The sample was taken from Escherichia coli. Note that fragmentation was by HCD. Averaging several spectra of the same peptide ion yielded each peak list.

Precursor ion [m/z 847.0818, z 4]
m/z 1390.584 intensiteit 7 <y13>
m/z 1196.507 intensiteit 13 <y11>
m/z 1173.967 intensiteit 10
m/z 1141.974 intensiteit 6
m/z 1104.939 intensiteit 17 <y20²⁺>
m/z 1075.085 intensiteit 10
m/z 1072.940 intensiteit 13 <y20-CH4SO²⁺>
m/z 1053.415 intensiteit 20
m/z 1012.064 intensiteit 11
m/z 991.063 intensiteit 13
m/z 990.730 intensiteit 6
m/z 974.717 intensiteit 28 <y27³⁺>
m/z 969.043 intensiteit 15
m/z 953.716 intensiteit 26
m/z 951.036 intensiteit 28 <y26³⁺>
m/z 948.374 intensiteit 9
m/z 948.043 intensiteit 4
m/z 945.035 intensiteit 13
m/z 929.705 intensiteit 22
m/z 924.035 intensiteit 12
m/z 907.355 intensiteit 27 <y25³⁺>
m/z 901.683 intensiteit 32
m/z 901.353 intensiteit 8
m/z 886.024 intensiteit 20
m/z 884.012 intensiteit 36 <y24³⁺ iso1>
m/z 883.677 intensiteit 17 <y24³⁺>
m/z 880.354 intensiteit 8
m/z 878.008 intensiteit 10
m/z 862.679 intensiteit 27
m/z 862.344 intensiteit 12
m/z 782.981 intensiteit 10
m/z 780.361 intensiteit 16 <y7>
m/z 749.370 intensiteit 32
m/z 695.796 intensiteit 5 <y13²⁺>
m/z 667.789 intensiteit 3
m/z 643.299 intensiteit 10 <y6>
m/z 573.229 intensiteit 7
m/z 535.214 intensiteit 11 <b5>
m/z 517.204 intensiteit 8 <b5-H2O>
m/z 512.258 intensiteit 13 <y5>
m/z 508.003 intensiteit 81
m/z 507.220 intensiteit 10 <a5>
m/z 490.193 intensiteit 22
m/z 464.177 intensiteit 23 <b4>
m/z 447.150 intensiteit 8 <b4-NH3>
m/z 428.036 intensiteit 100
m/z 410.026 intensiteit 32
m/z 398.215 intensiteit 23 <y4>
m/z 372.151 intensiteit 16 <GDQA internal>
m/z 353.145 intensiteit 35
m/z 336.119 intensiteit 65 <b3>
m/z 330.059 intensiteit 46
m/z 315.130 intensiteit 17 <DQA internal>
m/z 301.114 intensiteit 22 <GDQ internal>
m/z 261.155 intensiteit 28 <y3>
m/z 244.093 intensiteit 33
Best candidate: YGDQAMAGMDHSQM[Oxidation]MGHMGHGNMNHMNHGGK [30%] / YGDQAMAGMDHSQMM[Oxidation]GHMGHGNMNHMNHGGK [30%] / YGDQAMAGMDHSQMMGHM[Oxidation]GHGNMNHMNHGGK [20%] / YGDQAMAGM[Oxidation]DHSQMMGHMGHGNMNHMNHGGK [5%]
Same sequence; the site is what is uncertain.
Protein's organism: Escherichia coli